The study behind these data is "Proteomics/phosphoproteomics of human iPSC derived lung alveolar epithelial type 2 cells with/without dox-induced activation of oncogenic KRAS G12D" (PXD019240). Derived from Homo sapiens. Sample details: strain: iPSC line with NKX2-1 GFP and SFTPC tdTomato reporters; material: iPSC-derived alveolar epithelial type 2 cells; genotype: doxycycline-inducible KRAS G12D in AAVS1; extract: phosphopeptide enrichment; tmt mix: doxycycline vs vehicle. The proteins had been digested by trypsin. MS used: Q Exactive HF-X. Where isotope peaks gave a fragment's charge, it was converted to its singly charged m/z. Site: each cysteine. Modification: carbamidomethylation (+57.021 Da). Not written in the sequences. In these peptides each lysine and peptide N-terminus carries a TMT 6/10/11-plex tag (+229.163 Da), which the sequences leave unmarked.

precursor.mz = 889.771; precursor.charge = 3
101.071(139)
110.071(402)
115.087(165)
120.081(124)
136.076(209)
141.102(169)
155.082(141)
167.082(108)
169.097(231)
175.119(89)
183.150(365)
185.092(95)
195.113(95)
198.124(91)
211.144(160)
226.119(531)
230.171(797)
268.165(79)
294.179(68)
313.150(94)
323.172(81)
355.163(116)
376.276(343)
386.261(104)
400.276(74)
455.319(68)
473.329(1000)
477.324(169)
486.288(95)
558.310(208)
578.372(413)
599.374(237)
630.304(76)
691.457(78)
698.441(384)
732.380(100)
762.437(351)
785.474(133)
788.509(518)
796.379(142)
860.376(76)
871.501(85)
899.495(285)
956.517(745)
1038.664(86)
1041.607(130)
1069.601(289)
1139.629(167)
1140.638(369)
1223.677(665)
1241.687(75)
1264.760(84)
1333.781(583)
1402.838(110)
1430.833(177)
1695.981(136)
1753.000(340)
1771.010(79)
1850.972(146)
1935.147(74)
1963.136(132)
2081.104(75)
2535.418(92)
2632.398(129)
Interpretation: QGAIYHGLATLLNQPS[Phospho]PM[Oxidation]M[Oxidation]QR - 99%
Mods: phosphorylation on S16, oxidation on M18 and oxidation on M19; Chemical formula: C109[13C]4H185N31[15N]O36PS2; Share of listed intensity explained: 37%; Protein match: Afadin (AFDN, P55196); Position in protein: 1092-1112; Species: Homo sapiens; Order taken from the database: Q1-A3, L11-Q20
Marked peaks:
m/z 101.071: Imm-Q
m/z 110.071: Imm-H
m/z 136.076: Imm-Y
m/z 175.119: y(1)
m/z 230.171: whole tag
m/z 486.288: b(3)
m/z 599.374: b(4)
m/z 630.304: y(5)-CH4SO
m/z 762.437: b(5)
m/z 860.376: y(7)-H3PO4
m/z 871.501: a(6)
m/z 899.495: b(6)
m/z 956.517: b(7)
m/z 1041.607: a(8)
m/z 1069.601: b(8)
m/z 1140.638: b(9)
m/z 1223.677: b(10)-H2O
m/z 1241.687: b(10)